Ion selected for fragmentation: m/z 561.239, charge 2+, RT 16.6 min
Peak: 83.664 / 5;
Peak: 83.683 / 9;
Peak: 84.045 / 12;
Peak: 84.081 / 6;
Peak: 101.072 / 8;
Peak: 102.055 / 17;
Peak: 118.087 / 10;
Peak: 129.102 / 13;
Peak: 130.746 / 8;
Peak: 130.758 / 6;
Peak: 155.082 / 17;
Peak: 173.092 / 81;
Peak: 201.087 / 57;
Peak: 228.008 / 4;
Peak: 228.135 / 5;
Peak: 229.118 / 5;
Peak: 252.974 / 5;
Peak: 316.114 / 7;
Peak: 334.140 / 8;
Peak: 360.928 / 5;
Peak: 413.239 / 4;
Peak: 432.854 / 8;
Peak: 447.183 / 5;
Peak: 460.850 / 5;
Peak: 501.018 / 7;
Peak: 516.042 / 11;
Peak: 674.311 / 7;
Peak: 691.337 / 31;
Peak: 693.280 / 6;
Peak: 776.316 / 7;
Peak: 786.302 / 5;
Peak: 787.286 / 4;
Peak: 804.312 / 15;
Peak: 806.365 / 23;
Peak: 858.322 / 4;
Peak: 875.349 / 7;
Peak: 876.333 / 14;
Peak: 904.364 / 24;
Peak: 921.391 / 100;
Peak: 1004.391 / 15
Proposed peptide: AEDDSRDSQV
Est. probability: 99%
Formula: C42H68N14O22 | Calculated monoisotopic mass: 1120.4633 Da | Backbone bonds with an ion: 5 of 9 | Order not fixed by the main ion series: A1-E2, S5-S8
Peak labels:
84.05 immonium E-H2O
101.07 immonium Q
102.06 immonium E
118.09 y1
173.09 a2
201.09 b2
228.14 y2-H2O
229.12 y2-NH3
316.11 b3
674.31 y6-NH3
691.34 y6
806.37 y7
858.32 b8-H2O
876.33 b8
904.36 y8-NH3
921.39 y8
1004.39 b9

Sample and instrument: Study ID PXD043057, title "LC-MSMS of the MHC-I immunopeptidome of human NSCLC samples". Sample origin: Homo sapiens. The sample: material: lung tumor tissue; clinical group: non-small cell lung carcinoma; extract: MHC class I immunoprecipitation (W6/32), eluted peptides. No protease was added before measurement. MS used: orbitrap.